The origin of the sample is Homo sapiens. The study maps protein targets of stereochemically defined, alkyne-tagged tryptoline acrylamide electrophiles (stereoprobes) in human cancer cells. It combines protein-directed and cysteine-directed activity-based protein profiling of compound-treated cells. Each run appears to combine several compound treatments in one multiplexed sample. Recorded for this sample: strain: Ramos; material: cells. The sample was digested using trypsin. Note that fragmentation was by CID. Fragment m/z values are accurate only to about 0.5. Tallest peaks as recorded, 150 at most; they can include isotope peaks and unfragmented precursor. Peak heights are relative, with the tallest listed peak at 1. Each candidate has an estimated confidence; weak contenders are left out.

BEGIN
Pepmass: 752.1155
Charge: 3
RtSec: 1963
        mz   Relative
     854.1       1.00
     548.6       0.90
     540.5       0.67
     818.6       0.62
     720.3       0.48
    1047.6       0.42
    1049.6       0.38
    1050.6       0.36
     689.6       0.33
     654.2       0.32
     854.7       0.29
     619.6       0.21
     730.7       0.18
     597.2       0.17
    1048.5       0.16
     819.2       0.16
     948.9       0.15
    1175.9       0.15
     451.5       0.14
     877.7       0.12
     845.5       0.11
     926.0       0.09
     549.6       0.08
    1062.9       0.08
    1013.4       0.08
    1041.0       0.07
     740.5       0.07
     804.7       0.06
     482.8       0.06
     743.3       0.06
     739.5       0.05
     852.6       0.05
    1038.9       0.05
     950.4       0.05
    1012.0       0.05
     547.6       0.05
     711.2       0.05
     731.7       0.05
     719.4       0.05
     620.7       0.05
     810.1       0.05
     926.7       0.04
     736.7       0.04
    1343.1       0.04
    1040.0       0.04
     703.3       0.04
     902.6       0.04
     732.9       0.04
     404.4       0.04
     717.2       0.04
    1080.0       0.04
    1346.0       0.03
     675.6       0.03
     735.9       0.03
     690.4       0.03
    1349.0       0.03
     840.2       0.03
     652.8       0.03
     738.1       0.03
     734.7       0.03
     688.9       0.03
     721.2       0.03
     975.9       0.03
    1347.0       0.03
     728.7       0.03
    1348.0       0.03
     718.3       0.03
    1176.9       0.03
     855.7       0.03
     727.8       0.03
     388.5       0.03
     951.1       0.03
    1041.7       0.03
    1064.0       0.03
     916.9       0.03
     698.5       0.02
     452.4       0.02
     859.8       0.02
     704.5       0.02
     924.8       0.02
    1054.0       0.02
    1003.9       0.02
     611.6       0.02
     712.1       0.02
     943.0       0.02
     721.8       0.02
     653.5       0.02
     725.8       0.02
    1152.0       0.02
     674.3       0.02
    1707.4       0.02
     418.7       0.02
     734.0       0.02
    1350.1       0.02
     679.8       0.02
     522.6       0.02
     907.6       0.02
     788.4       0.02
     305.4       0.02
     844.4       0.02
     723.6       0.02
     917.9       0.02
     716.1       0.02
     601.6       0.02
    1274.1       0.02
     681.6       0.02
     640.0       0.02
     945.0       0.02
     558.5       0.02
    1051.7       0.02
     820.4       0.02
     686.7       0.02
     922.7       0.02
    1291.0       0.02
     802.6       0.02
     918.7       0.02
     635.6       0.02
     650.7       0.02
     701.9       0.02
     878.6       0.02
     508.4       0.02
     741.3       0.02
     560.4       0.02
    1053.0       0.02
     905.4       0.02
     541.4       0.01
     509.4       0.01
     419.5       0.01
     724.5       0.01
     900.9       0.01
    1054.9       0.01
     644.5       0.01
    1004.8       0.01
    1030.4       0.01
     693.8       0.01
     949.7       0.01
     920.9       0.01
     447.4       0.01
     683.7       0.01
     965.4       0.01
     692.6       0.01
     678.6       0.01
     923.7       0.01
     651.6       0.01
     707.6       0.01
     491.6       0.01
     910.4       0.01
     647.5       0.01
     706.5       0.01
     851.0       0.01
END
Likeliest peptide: (+304.21)-VK(+304.21)GADINAEEAPK(+304.21)
Confidence in the match: very high
Modifications: a TMTpro tag on the N-terminus, a TMTpro tag on K2 and a TMTpro tag on K13
Chemical formula: C81[13C]21H171N19[15N]6O30
Calculated mass: 2253.3150 Da
Error: +4.3 ppm
Share of listed intensity explained: 48%
Bond coverage: 8 of 12
Observed mass: 2253.325 Da
Stretches of unproven order: K2-D5
Matched peaks: b11 2+ = 854.1; y2 = 548.6; b5 2+ = 540.5; b10 2+ = 818.6; b8 2+ = 689.6; b7 2+ = 654.2; y3 = 619.6; y4-H2O = 730.7; b6 2+ = 597.2; y8 = 1175.9; y1 = 451.5; y5 = 877.7; y12 2+ = 926.0; y2 M+1 = 549.6; y4-H2O M+1 = 731.7; y3 M+1 = 620.7; b12 2+ = 902.6; b1 = 404.4; b5 = 1080.0; y8 M+1 = 1176.9; y1 M+1 = 452.4; y5 M+1 = 878.6